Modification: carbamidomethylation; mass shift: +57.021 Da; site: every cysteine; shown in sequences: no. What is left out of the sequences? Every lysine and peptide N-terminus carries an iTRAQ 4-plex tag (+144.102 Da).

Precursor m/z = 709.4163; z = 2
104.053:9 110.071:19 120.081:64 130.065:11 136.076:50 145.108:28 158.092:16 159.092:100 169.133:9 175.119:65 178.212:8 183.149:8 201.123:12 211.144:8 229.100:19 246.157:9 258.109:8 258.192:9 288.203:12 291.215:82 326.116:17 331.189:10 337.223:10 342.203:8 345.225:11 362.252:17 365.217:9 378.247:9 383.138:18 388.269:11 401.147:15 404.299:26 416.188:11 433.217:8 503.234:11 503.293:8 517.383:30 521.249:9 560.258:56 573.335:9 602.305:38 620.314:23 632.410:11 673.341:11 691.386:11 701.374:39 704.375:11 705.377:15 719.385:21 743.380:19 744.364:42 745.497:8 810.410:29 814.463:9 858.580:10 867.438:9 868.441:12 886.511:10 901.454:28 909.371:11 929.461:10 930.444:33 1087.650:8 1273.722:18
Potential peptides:
  WNDILDLLK (prob. 0.99)
Chemical formula: C61[13C]6H108N14[15N]2O17 | Calculated mass: 1416.8220 Da | Mass error: -2.8 ppm | Share of listed intensity explained: 32% | Bond coverage: 7 of 8 | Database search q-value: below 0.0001 | Source protein: Small ribosomal subunit protein mS39 (Ptcd3, Q14C51) | Protein's organism: Mus musculus | Order not shown by the fragments: N2-D3
Assignments:
104.053 9 unknown
110.071 19 unknown
120.081 64 unknown
130.065 11 unknown
136.076 50 unknown
145.108 28 tag ion
158.092 16 unknown
159.092 100 Imm-W
169.133 9 unknown
175.119 65 unknown
178.212 8 unknown
183.149 8 unknown
201.123 12 unknown
211.144 8 unknown
229.100 19 unknown
246.157 9 unknown
258.109 8 unknown
258.192 9 unknown
288.203 12 unknown
291.215 82 y1
326.116 17 unknown
331.189 10 b1
337.223 10 unknown
342.203 8 DIL internal
345.225 11 unknown
362.252 17 unknown
365.217 9 unknown
378.247 9 unknown
383.138 18 unknown
388.269 11 unknown
401.147 15 unknown
404.299 26 y2
416.188 11 unknown
433.217 8 unknown
503.234 11 unknown
503.293 8 unknown
517.383 30 y3
521.249 9 unknown
560.258 56 b3
573.335 9 unknown
602.305 38 unknown
620.314 23 unknown
632.410 11 y4
673.341 11 b4
691.386 11 unknown
701.374 39 unknown
704.375 11 unknown
705.377 15 unknown
719.385 21 unknown
743.380 19 unknown
744.364 42 unknown
745.497 8 y5
810.410 29 unknown
814.463 9 unknown
858.580 10 y6
867.438 9 unknown
868.441 12 unknown
886.511 10 unknown
901.454 28 b6
909.371 11 unknown
929.461 10 unknown
930.444 33 unknown
1087.650 8 y8
1273.722 18 unknown

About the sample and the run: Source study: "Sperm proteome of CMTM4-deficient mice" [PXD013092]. The biological source of the sample is Mus musculus. Conditions of this sample: material: sperm; itraq mix: Cmtm4 knockout and wild type. The digestion used trypsin. Spectra from Q Exactive.